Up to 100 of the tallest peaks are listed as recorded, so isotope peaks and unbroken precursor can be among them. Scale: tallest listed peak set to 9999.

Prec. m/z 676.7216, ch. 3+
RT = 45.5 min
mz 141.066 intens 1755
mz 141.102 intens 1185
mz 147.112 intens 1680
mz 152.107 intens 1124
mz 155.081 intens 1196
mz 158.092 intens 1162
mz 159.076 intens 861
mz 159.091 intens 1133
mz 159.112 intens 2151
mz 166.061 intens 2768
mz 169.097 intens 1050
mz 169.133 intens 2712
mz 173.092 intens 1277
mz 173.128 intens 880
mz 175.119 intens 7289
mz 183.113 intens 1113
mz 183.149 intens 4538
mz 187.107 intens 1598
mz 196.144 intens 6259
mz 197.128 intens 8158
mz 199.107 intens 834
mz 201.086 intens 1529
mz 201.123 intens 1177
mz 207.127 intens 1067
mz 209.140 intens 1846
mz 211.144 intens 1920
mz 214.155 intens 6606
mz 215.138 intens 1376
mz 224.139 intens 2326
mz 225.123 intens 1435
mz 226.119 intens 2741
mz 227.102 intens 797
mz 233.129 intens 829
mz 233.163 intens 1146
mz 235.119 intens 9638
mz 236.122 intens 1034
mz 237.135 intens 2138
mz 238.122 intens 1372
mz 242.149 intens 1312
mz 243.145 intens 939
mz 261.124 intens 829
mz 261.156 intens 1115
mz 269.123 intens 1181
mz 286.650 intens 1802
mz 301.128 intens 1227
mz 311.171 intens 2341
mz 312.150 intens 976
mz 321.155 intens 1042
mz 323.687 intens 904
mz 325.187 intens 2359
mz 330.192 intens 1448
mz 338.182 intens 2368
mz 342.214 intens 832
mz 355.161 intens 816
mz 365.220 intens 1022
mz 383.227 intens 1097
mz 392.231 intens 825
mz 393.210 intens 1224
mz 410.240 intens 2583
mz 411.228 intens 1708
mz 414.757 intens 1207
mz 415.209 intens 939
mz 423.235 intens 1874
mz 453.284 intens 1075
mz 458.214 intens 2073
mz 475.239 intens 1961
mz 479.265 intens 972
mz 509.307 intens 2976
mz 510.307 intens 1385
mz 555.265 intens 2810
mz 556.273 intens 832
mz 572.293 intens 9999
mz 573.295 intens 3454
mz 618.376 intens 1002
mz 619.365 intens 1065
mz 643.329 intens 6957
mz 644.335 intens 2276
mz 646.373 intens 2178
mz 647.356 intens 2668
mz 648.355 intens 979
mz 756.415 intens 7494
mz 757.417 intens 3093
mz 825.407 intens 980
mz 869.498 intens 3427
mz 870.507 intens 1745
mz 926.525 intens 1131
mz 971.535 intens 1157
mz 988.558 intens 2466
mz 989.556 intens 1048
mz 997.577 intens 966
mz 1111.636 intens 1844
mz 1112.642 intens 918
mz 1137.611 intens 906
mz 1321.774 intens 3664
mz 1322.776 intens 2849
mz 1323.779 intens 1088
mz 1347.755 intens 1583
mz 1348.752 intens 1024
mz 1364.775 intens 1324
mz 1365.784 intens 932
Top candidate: QLSVVHPINK(carb)LLAPHYR
Est. probability: 0.90
Modifications: carbamylation on K10
Theoretical neutral mass: 2027.1429 Da
Mass error: +0.1 ppm
Matched intensity: 64%
Bonds covered: 10 of 16
Measured neutral mass: 2027.143 Da
Peak identities: 572.293 y4+, 235.119 internal HP, 756.415 y6+, 175.119 y1+, 643.329 y5+, 214.155 a2+, 183.149 internal PI-CO, 573.295 y4+ 13C, 869.498 y7+, 757.417 y6+ 13C, 509.307 b5-H2O+, 555.265 y4-NH3+, 647.356 b6-NH3+, 410.240 b4-H2O+, 988.558 b9+, 338.182 y2+, 325.187 internal PIN, 311.171 b3-H2O+, 224.139 b2-H2O+, 644.335 y5+ 13C, 159.112 internal SV-CO, 237.135 internal VH, 458.214 y3-NH3+, 475.239 y3+, 211.144 internal PI, 423.235 internal SVVH, 209.140 internal VH-CO, 286.650 y4++, 870.507 y7+ 13C, 187.107 internal SV, 1347.755 y11-NH3+, 225.123 b2-NH3+, 510.307 b5-H2O+ 13C, 238.122 y3++, 1364.775 y11+, 242.149 b2+, 301.128 internal HY, 141.102 internal AP-CO, 201.123 internal LS, 158.092 y1-NH3+, 971.535 b9-NH3+, 183.113 internal LS-H2O, 169.097 internal AP, 989.556 b9+ 13C, 321.155 y2-NH3+, 236.122 internal HP 13C, 1348.752 y11-NH3+ 13C, 648.355 b6-NH3+ 13C, 1365.784 y11+ 13C, 1137.611 y9-NH3+, 323.687 b6-H2O++, 173.128 internal LS-CO, 556.273 y4-NH3+ 13C

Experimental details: Enzyme used for proteolysis: trypsin. Fragmentation method: HCD.